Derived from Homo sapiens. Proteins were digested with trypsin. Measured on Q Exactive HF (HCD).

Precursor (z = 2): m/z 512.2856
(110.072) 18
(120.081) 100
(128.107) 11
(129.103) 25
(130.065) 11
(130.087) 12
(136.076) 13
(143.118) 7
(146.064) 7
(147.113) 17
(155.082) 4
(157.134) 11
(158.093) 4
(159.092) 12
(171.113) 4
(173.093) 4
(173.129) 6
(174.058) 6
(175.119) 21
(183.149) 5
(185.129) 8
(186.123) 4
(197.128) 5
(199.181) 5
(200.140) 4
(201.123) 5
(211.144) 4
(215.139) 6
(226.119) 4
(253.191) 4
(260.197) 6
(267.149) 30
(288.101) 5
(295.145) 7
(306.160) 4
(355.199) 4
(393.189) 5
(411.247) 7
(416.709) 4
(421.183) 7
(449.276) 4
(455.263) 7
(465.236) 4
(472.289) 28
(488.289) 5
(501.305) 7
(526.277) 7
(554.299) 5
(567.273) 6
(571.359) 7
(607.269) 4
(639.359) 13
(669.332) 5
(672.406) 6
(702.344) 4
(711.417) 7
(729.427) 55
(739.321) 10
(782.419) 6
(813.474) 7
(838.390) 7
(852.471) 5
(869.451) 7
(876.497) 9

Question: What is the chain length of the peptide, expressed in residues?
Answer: 9 amino acid residues.

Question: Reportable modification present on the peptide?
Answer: No.

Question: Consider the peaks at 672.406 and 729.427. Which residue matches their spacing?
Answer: It works out to 57.021, which fits glycine (G) (residue mass 57.021).

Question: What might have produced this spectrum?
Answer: {"FFGTVPISR": 0.99}

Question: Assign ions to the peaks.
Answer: y1 = 175.119; y4 = 472.289; y5 = 571.359; y6 = 672.406; y7 = 729.427; y8 = 876.497; b2 = 295.145; y1-NH3 = 158.093; y4-NH3 = 455.263; y7-H2O = 711.417; a2 = 267.149; internal TV-CO = 173.129; internal PI-CO = 183.149; internal VP = 197.128; internal TV = 201.123; internal PI = 211.144; internal GTVP = 355.199; immonium F = 120.081